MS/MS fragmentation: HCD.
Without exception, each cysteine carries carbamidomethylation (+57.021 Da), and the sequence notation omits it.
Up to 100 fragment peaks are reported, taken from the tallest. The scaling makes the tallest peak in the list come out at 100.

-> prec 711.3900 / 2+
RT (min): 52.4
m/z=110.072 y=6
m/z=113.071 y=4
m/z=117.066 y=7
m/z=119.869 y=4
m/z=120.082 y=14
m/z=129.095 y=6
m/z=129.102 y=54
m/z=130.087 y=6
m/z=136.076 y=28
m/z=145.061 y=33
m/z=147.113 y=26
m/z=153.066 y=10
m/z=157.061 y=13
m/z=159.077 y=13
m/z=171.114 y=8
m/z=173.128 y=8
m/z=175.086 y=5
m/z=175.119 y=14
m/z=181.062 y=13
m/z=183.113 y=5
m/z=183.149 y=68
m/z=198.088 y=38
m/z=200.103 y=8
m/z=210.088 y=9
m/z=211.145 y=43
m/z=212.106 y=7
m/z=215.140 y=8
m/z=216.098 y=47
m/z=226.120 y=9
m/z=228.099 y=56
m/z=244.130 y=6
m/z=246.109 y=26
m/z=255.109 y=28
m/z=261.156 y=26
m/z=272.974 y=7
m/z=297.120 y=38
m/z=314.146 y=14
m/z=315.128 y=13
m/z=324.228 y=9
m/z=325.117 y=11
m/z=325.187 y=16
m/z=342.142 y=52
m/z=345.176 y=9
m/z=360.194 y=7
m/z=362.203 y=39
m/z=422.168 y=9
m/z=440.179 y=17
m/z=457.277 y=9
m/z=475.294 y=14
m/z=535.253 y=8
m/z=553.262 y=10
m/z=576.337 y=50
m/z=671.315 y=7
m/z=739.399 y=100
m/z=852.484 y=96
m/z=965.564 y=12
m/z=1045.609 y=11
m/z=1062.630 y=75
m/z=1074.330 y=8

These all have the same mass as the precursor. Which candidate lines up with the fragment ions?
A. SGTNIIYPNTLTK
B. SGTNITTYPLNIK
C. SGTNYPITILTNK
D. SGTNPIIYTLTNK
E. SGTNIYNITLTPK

D fits best. How many b and y ions does each candidate match? 5 for A, 4 for B, 7 for C, 11 for D and 4 for E.

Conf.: 0.99
Ions assigned:
- y1, 147.113
- y2, 261.156
- y3, 362.203
- y4, 475.294
- y5, 576.337
- y6, 739.399
- y7, 852.484
- y8, 965.564
- y9, 1062.630
- b2, 145.061
- b3, 246.109
- y1-H2O, 129.102
- y1-NH3, 130.087
- y2-NH3, 244.130
- y3-NH3, 345.176
- y4-H2O, 457.277
- b3-H2O, 228.099
- b4-H2O, 342.142
- b5-NH3, 440.179
- b6-NH3, 553.262
- a2, 117.066
- GT internal, 159.077
- PI-CO internal, 183.149
- TN-H2O internal, 198.088
- PI internal, 211.145
- NP internal, 212.106
- TL internal, 215.140
- TN internal, 216.098
- PII internal, 324.228
- NPI internal, 325.187
- immonium Y, 136.076